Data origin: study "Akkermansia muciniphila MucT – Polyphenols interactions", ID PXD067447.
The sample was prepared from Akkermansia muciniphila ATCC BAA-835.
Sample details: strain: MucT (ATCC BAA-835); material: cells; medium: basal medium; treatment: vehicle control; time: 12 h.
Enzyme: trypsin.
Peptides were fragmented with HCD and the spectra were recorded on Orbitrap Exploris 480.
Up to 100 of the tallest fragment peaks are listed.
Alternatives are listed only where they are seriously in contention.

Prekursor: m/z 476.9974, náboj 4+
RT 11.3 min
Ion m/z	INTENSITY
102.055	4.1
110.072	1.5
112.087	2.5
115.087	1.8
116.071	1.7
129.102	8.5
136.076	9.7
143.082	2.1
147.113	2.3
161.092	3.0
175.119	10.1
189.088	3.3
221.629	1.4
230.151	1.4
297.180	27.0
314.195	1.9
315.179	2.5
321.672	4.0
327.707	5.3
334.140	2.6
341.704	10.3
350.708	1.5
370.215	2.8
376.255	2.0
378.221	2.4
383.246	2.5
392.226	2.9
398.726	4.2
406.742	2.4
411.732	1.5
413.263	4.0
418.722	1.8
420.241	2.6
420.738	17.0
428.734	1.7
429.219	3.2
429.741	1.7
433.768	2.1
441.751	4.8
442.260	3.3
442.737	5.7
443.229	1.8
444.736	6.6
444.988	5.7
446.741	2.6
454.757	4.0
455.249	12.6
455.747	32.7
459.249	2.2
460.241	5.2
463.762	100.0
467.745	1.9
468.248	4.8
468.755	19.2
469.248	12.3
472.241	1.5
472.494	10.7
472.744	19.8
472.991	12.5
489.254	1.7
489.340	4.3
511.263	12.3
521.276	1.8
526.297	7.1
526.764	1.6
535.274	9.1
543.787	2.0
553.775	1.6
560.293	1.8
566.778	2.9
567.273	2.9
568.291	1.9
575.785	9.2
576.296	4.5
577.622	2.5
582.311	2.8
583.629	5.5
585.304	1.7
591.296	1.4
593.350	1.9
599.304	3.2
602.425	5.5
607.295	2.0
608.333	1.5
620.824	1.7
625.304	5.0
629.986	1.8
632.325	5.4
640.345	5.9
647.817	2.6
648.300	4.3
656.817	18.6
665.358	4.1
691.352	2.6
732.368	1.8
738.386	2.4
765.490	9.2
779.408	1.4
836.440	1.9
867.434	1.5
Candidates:
#1 ERRAELEANQDYVRR - 99%
PTMs: none | Formula: C78H129N29O27 | Monoisotopic mass: 1903.9613 Da | Protein match: Tryptophan--tRNA ligase (trpS, B2ULC6) | Protein positions: 280-294 | Protein's organism: Akkermansia muciniphila | Residues the ladder does not order: A4-E5, A8-N9, Y12-R14
What each peak is:
* 175.119 = y1 +R
* 593.350 = y4 +YVR
* 297.180 = y4^2
* 836.440 = y6 +QD
* 418.722 = y6^2
* 511.263 = y8^2 +AN
* 575.785 = y9^2 +E
* 632.325 = y10^2 +L
* 732.368 = y12^2 +AE
* 444.736 = y14^4 +RR
* 221.629 = b3^2 +ERR
* 321.672 = b5^2 +AE
* 442.737 = b7^2 +LE
* 535.274 = b9^2 +AN
* 599.304 = b10^2 +Q
* 656.817 = b11^2 +D
* 577.622 = b14^3 +YVR
* 314.195 = y2-17
* 413.263 = y3-17
* 691.352 = y5-17
* 566.778 = y9-18^2
* 567.273 = y9-17^2
* 625.304 = b5-17
* 738.386 = b6-17
* 867.434 = b7-17
* 469.248 = b8-18^2
* 526.764 = b9-17^2
* 647.817 = b11-18^2
* 648.300 = b11-17^2
* 102.055 = a1
* 472.494 = prec-18^4
* 472.744 = prec-17^4
* 112.087 = immonium R-17
* 136.076 = immonium Y
* 444.988 = y14^4 M+1
* 472.991 = prec-17^4 M+1